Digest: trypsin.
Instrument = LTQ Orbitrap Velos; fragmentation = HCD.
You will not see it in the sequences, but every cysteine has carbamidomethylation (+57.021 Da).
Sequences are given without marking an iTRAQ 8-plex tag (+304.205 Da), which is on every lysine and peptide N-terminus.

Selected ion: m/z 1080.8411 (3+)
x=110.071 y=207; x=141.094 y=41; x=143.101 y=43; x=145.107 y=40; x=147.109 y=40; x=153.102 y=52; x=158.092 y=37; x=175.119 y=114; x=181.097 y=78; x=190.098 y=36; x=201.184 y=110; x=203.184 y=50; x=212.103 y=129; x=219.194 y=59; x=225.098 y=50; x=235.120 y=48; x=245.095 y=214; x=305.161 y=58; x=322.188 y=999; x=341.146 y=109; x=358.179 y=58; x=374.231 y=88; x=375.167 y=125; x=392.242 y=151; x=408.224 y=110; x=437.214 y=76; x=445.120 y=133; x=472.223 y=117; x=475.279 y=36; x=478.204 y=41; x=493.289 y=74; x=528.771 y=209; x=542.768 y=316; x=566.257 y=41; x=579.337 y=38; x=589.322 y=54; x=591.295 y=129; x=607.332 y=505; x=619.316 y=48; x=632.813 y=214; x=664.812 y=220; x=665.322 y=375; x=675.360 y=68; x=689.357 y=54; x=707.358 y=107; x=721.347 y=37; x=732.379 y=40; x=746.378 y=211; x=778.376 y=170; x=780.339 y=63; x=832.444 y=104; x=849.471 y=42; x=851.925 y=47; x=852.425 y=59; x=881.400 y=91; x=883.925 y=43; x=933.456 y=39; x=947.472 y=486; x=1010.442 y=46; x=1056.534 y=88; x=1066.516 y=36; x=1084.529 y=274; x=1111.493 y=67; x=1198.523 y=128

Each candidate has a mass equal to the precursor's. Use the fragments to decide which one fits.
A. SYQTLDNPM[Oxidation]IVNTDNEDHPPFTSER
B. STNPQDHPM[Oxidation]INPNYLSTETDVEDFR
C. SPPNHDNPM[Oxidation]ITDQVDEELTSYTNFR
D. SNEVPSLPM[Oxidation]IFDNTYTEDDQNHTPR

Answer: B, STNPQDHPM[Oxidation]INPNYLSTETDVEDFR. In terms of matched b and y ions, the counts are 3 for A, 21 for B, 4 for C and 3 for D.

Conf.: secure, 99%
Ions assigned:
m/z 175.12: y1
m/z 322.19: y2
m/z 437.21: y3
m/z 566.26: y4
m/z 665.32: y5
m/z 881.40: y7
m/z 1010.44: y8
m/z 1111.49: y9
m/z 1198.52: y10
m/z 392.24: b1
m/z 493.29: b2
m/z 607.33: b3
m/z 832.44: b5
m/z 947.47: b6
m/z 1084.53: b7
m/z 542.77: b7²⁺
m/z 591.30: b8²⁺
m/z 664.81: b9²⁺
m/z 721.35: b10²⁺
m/z 778.38: b11²⁺
m/z 883.93: b13²⁺
m/z 158.09: y1-NH3
m/z 305.16: y2-NH3
m/z 475.28: b2-H2O
m/z 589.32: b3-H2O
m/z 1066.52: b7-H2O
m/z 579.34: a3
m/z 1056.53: a7
m/z 212.10: internal NP
m/z 235.12: internal HP
m/z 245.10: internal PM[Oxidation]
m/z 341.15: internal PQD
m/z 358.18: internal PM[Oxidation]I
m/z 375.17: internal M[Oxidation]IN
m/z 472.22: internal PM[Oxidation]IN
m/z 478.20: internal PQDH
m/z 110.07: imm H